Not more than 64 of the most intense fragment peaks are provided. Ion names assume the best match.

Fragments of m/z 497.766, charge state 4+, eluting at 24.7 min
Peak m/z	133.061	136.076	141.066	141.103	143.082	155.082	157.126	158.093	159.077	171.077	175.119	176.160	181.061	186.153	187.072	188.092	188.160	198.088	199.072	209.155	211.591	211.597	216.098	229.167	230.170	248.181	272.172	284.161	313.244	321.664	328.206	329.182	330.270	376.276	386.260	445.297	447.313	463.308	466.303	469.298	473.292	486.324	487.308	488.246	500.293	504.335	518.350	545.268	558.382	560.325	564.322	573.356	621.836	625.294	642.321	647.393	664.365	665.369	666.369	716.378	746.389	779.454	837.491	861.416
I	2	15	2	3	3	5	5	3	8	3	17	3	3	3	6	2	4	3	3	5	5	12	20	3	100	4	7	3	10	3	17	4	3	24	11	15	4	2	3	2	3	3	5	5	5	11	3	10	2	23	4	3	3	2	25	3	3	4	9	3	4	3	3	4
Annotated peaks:
| m/z | ion |
|---|---|
| 175.119 | y1+ +R |
| 488.246 | y4+ +PSE |
| 545.268 | y5+ +G |
| 642.321 | y6+ +P |
| 321.664 | y6++ |
| 500.293 | y7++ +K[+229.1629] |
| 564.322 | y8++ +Q |
| 621.836 | y9++ +D |
| 445.297 | b2+ +SK[+229.1629] |
| 560.325 | b3+ +D |
| 746.389 | b5+ +AD |
| 861.416 | b6+ +D |
| 158.093 | y1-NH3+ |
| 625.294 | y6-NH3+ |
| 716.378 | internal DDQK[+229.1629] |
| 230.170 | tag ion |
Proposed peptides: {"SK[+229.1629]DADDQK[+229.1629]PGPSER": 0.99}
PTMs: a TMT 6/10/11-plex tag on K2 and a TMT 6/10/11-plex tag on K8; Chemical formula: C77[13C]8H140N22[15N]2O30; Calculated mass: 1987.0376 Da; Share of listed intensity explained: 46%; Bond coverage: 9 of 13; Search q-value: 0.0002; Protein match: Scaffold attachment factor B1 (Safb, D3YXK2); Protein's organism: Mus musculus

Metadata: The sample was sourced from Mus musculus. Conditions of this sample: material: liver. Protease for the digest: trypsin. MS instrument: Q Exactive HF.